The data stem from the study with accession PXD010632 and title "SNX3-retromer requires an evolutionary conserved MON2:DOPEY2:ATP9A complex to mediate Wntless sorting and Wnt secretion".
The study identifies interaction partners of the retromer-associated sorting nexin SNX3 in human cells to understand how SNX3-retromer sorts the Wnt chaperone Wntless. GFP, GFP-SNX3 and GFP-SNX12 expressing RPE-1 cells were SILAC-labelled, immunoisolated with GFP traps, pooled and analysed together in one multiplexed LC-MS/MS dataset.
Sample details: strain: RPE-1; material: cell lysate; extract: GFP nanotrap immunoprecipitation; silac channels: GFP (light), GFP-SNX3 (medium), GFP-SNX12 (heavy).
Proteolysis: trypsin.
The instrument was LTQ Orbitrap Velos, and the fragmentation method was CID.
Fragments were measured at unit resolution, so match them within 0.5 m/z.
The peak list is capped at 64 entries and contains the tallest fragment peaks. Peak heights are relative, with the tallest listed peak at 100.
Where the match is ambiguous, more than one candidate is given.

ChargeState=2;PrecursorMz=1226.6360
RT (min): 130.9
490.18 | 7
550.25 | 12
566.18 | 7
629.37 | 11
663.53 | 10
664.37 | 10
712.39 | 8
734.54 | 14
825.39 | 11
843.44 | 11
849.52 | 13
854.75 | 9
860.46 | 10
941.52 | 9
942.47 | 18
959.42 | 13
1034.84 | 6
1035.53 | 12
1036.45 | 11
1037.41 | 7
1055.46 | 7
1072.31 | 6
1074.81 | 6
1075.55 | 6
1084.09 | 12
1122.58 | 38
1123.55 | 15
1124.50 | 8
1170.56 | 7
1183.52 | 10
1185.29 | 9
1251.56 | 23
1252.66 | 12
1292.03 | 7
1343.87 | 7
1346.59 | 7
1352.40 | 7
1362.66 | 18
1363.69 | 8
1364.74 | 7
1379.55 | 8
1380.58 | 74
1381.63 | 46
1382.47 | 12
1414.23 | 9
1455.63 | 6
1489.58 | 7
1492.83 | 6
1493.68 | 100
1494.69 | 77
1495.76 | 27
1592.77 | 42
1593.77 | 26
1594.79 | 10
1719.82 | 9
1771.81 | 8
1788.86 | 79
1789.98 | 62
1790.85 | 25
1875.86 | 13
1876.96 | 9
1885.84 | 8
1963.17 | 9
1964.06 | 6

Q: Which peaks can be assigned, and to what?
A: 550.25 [y5], 663.53 [y6], 734.54 [y7], 849.52 [y8], 1035.53 [y9], 1122.58 [y10], 1251.56 [y11], 1380.58 [y12], 1493.68 [y13], 1592.77 [y14], 1788.86 [y16], 1875.86 [y17], 1170.56 [y21^2], 490.18 [b4], 860.46 [b8], 959.42 [b9], 1362.66 [y12-18], 843.44 [b8-17], 941.52 [b9-18], 942.47 [b9-17], 1055.46 [b10-17], 1183.52 [b11-18], 1885.84 [b17-17], 1123.55 [y10 isotope], 1252.66 [y11 isotope], 1381.63 [y12 isotope], 1494.69 [y13 isotope], 1593.77 [y14 isotope], 1789.98 [y16 isotope], 1876.96 [y17 isotope]

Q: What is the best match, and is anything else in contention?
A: LFNDSSPVVLEESWDALNAITK(+4) - 99%

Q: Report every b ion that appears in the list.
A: b4, b8 and b9.

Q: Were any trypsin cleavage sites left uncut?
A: Missed cleavages: none.

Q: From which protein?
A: Stalled ribosome sensor GCN1 (GCN1, Q92616), residues 2200 to 2221.

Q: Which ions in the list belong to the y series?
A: y5, y6, y7, y8, y9, y10, y11, y12, y13, y14, y16, y17 and y21.